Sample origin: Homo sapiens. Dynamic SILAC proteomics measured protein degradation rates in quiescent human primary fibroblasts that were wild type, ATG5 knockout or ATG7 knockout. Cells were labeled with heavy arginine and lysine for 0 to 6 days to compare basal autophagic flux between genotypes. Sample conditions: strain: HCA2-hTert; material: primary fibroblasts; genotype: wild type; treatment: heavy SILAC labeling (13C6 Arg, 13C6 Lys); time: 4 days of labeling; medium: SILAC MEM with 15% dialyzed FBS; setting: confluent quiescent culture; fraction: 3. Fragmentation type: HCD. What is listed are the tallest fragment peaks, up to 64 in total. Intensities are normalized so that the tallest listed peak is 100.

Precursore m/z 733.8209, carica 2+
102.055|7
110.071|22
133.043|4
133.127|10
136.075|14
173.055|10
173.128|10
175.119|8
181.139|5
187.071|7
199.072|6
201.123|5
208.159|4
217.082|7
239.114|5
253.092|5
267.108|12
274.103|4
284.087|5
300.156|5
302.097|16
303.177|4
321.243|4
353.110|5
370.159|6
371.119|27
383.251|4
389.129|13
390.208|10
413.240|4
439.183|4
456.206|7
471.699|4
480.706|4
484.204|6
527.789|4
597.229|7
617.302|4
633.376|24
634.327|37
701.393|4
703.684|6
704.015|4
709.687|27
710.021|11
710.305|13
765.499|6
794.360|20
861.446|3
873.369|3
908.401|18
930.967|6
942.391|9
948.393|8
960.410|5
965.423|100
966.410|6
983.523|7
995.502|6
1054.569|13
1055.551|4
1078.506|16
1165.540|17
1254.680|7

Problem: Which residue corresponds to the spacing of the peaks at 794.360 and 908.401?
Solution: It works out to 114.041, which fits asparagine (N) (residue mass 114.043).

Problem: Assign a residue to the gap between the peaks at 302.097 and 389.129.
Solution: They sit 87.032 apart, and that matches serine (S) (residue mass 87.032).

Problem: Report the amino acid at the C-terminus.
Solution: R, that is, arginine.

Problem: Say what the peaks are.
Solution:
y1 +R	175.119
y2 +Q	303.177
y3 +S	390.208
y5 +PF	634.327
y6 +C(+57.02)	794.360
y7 +N	908.401
y8 +G	965.423
y9 +I	1078.506
y10 +S	1165.540
b2 +DG	173.055
b3 +E	302.097
b4 +S	389.129
y5-NH3	617.302
y8-NH3	948.393
b3-H2O	284.087
b4-H2O	371.119
b5-H2O	484.204
a3	274.103
int. SI-CO	173.128
int. GE	187.071
int. ES-H2O	199.072
int. SI	201.123
int. ES	217.082
imm. E	102.055
imm. C(cam)	133.043

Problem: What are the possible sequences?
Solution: DGESIGNC(+57.02)PFSQR (prob. 99%)

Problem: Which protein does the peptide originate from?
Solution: Chloride intracellular channel protein 4 (CLIC4, Q9Y696), residues 28 to 40; number of other genes with the same peptide: 2.

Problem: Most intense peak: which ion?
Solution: Peak at m/z 965.423, assigned y8: the last 8 residues (GNCPFSQR), charge 1+.

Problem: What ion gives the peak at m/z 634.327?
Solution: The peak at m/z 634.327 belongs to y5, i.e. the last 5 residues (PFSQR), charge 1+.

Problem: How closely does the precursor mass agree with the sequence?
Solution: We calculate m/z 733.8201, so the error is +1.1 ppm.